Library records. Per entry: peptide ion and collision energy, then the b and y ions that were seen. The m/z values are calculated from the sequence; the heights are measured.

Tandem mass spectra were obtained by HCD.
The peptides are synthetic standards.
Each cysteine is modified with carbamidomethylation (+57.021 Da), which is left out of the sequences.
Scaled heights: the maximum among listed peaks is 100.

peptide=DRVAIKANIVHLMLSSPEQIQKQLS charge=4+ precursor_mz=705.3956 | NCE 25
106.050; 29 "y1",
219.134; 37 "y2",
444.270; 13 "b12+++",
475.287; 18 "y4",
487.950; 18 "b13+++",
525.645; 20 "b14+++",
535.796; 41 "y9++",
554.656; 16 "b15+++",
555.325; 13 "b5",
583.666; 15 "b16+++",
603.346; 24 "y5",
609.359; 12 "b11++",
659.031; 23 "b18+++",
665.901; 10 "b12++",
716.430; 12 "y6",
731.422; 23 "b13++",
739.412; 23 "b20+++",
782.098; 21 "b21+++",
787.964; 23 "b14++",
824.797; 19 "b22+++",
831.480; 24 "b15++",
844.489; 10 "y7",
867.483; 100 "b23+++",
874.996; 55 "b16++",
905.178; 24 "b24+++",
988.043; 19 "b18++",
1052.073; 22 "b19++",
1108.615; 16 "b20++"

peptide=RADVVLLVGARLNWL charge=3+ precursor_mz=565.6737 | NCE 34
132.102; 40 "y1",
318.181; 22 "y2",
343.172; 6 "b3",
351.208; 6 "y5++",
384.242; 6 "b7++",
442.241; 18 "b4",
541.309; 60 "b5",
575.856; 8 "b11++",
654.393; 93 "b6",
689.420; 41 "b13++",
701.409; 6 "y5",
767.477; 70 "b7",
772.446; 8 "y6",
782.460; 12 "b14++",
829.468; 100 "y7",
928.536; 39 "y8"

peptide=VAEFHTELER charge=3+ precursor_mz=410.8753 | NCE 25
171.113; 10 "b2",
175.119; 5 "y1",
209.126; 1 "y3++",
292.645; 1 "b5++",
300.155; 1 "b3",
304.162; 2 "y2",
324.172; 1 "y5++",
392.701; 24 "y6++",
417.246; 4 "y3",
466.235; 23 "y7++",
530.757; 22 "y8++",
546.288; 7 "y4",
566.275; 100 "y9++",
584.283; 1 "b5",
647.336; 23 "y5",
784.395; 9 "y6",
931.463; 4 "y7",
1060.506; 1 "y8"

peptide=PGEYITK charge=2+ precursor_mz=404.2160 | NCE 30
147.113; 56 "y1",
155.081; 41 "b2",
248.160; 41 "y2",
284.124; 29 "b3",
361.245; 7 "y3",
447.187; 35 "b4",
524.308; 7 "y4",
560.271; 9 "b5",
653.350; 20 "y5",
710.372; 100 "y6"

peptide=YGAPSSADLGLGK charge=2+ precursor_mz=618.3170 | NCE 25
147.113; 1 "y1",
204.134; 3 "y2",
221.092; 25 "b2",
292.129; 20 "b3",
317.218; 1 "y3",
374.240; 2 "y4",
389.182; 1 "b4",
424.230; 1 "y9++",
472.756; 100 "y10++",
476.214; 1 "b5",
487.324; 3 "y5",
508.275; 18 "y11++",
536.785; 1 "y12++",
563.246; 1 "b6",
602.351; 2 "y6",
634.283; 1 "b7",
673.388; 2 "y7",
749.310; 1 "b8",
760.420; 5 "y8",
847.452; 7 "y9",
862.394; 1 "b9",
919.416; 1 "b10",
944.505; 35 "y10",
1015.542; 2 "y11",
1032.500; 1 "b11",
1072.563; 4 "y12",
1089.521; 1 "b12"

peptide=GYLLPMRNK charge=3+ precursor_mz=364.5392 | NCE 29
147.113; 7 "y1",
221.092; 10 "b2",
261.156; 1 "y2",
323.179; 83 "y5++",
334.176; 1 "b3",
379.721; 7 "y6++",
417.257; 5 "y3",
548.297; 21 "y4",
645.350; 100 "y5",
758.434; 1 "y6"

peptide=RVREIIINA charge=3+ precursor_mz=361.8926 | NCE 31
204.098; 5 "y2",
206.643; 6 "b3++",
271.164; 96 "b4++",
327.706; 100 "b5++",
384.248; 97 "b6++",
440.790; 25 "b7++",
497.811; 16 "b8++",
654.405; 11 "b5",
767.489; 8 "b6"

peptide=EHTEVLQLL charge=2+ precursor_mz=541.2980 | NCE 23
132.102; 14 "y1",
245.186; 39 "y2",
267.109; 2 "b2",
355.179; 8 "b6++",
373.245; 5 "y3",
419.209; 39 "b7++",
475.751; 20 "b8++",
486.329; 2 "y4",
497.199; 2 "b4",
596.267; 18 "b5",
709.352; 25 "b6",
837.410; 100 "b7",
950.494; 27 "b8"

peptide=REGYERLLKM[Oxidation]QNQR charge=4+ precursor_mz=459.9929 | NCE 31
175.119; 36 "y1",
273.143; 2 "y4++",
286.151; 10 "b2",
303.178; 28 "y2",
343.172; 13 "b3",
346.661; 7 "y5++",
382.552; 2 "b9+++",
396.193; 23 "b6++",
401.564; 9 "y9+++",
410.708; 4 "y6++",
417.220; 64 "y3",
431.564; 6 "b10+++",
452.735; 22 "b7++",
467.250; 4 "y7++",
474.250; 16 "b11+++",
506.236; 16 "b4",
509.277; 70 "b8++",
512.265; 4 "b12+++",
517.940; 2 "y12+++",
523.792; 6 "y8++",
545.279; 46 "y4",
554.951; 2 "b13+++",
560.954; 6 "y13+++",
573.325; 100 "b9++",
635.278; 8 "b5",
646.843; 4 "b10++",
692.314; 7 "y5",
776.407; 2 "y12++",
840.928; 3 "y13++"

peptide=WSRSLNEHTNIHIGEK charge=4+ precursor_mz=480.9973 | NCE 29
147.113; 89 "y1",
292.164; 19 "y5++",
333.177; 44 "y3",
350.189; 19 "y9+++",
437.214; 16 "b7++",
446.261; 57 "y4",
446.890; 10 "b11+++",
456.251; 27 "y8++",
468.913; 15 "y12+++",
492.576; 22 "b12+++",
505.744; 15 "b8++",
524.780; 21 "y9++",
549.278; 21 "b14+++",
549.957; 12 "y14+++",
556.268; 16 "b9++",
578.968; 100 "y15+++",
583.320; 33 "y5",
589.302; 15 "y10++",
592.292; 59 "b15+++",
613.289; 65 "b10++",
630.336; 13 "b5",
646.323; 16 "y11++",
669.831; 59 "b11++",
738.361; 20 "b12++",
744.379; 13 "b6",
746.381; 8 "y13++",
810.447; 10 "y7",
873.421; 20 "b7",
911.495; 10 "y8"

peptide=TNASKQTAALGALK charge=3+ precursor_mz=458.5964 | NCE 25
147.113; 9 "y1",
216.098; 44 "b2",
251.173; 7 "y5++",
260.197; 7 "y2",
286.692; 4 "y6++",
287.135; 7 "b3",
315.664; 1 "b6++",
322.211; 1 "y7++",
331.234; 3 "y3",
366.188; 5 "b7++",
372.734; 1 "y8++",
374.167; 3 "b4",
388.255; 40 "y4",
401.706; 5 "b8++",
436.764; 1 "y9++",
437.225; 2 "b9++",
493.767; 1 "b10++",
500.811; 10 "y10++",
501.340; 25 "y5",
502.262; 3 "b5",
522.278; 2 "b11++",
544.327; 29 "y11++",
557.796; 1 "b12++",
572.377; 63 "y6",
579.846; 100 "y12++",
630.321; 4 "b6",
636.867; 37 "y13++",
643.414; 21 "y7",
731.368; 4 "b7",
744.461; 16 "y8",
802.405; 3 "b8",
872.520; 11 "y9",
873.442; 6 "b9",
1114.585; 1 "b12"

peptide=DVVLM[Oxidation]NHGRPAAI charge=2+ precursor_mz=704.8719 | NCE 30
132.102; 3 "y1",
203.139; 5 "y2",
215.103; 85 "b2",
314.171; 99 "b3",
371.229; 45 "y4",
418.230; 5 "y8++",
427.255; 24 "b4",
491.748; 33 "y9++",
519.761; 16 "b9++",
527.330; 15 "y5",
548.290; 100 "y10++",
568.287; 4 "b10++",
574.291; 7 "b5",
584.352; 81 "y6",
597.824; 98 "y11++",
603.806; 31 "b11++",
639.325; 53 "b12++",
647.358; 19 "y12++",
688.333; 6 "b6",
721.410; 49 "y7",
825.392; 16 "b7",
835.453; 67 "y8",
882.414; 5 "b8",
982.489; 48 "y9",
1038.515; 32 "b9",
1095.573; 37 "y10",
1194.641; 10 "y11"

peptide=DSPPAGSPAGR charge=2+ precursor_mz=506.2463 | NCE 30
175.119; 1 "y1",
203.066; 1 "b2",
232.140; 1 "y2",
300.119; 1 "b3",
356.690; 14 "y8++",
397.172; 1 "b4",
400.230; 2 "y4",
405.217; 100 "y9++",
448.733; 1 "y10++",
468.209; 1 "b5",
487.262; 1 "y5",
525.230; 1 "b6",
544.284; 6 "y6",
615.321; 5 "y7",
712.374; 26 "y8",
809.426; 3 "y9"

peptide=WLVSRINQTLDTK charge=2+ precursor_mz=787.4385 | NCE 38
147.113; 80 "y1",
248.160; 100 "y2",
300.171; 40 "b2",
363.187; 22 "y3",
399.239; 3 "b3",
476.271; 3 "y4",
577.319; 4 "y5",
642.372; 21 "b5",
819.421; 4 "y7",
869.499; 15 "b7",
997.558; 14 "b8",
1098.605; 12 "b9",
1175.638; 12 "y10",
1211.690; 4 "b10",
1274.706; 18 "y11",
1326.716; 68 "b11"